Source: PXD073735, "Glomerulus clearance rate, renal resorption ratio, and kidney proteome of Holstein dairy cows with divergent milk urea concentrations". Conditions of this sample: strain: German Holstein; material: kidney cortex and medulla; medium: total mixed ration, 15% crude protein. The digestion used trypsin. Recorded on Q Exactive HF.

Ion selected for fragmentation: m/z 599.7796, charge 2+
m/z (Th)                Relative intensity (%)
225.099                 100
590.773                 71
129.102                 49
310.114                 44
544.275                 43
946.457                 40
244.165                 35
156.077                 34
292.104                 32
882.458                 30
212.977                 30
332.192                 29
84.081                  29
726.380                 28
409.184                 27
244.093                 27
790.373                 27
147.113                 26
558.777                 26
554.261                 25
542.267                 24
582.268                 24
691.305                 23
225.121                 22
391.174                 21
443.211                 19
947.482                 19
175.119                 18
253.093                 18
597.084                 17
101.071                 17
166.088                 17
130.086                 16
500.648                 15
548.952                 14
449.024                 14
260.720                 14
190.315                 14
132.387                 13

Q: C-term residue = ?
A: Lysine [K].

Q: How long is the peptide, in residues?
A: Number of residues: 11.

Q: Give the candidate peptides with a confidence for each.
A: N[Deamidated]HGVVM[Oxidation]PDANK
How sure: firm, 99%

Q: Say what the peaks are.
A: immonium K-NH3 = 84.08, y1-H2O = 129.10, y1-NH3 = 130.09, y1 = 147.11, a2 = 225.10, b2 = 253.09, b3-H2O = 292.10, b3 = 310.11, y3 = 332.19, b4-H2O = 391.17, b4 = 409.18, y10++ = 542.27, y5 = 544.28, parent-H2O++ = 590.77, y6 = 691.31, y7-CH4SO = 726.38, y7 = 790.37, y9 = 946.46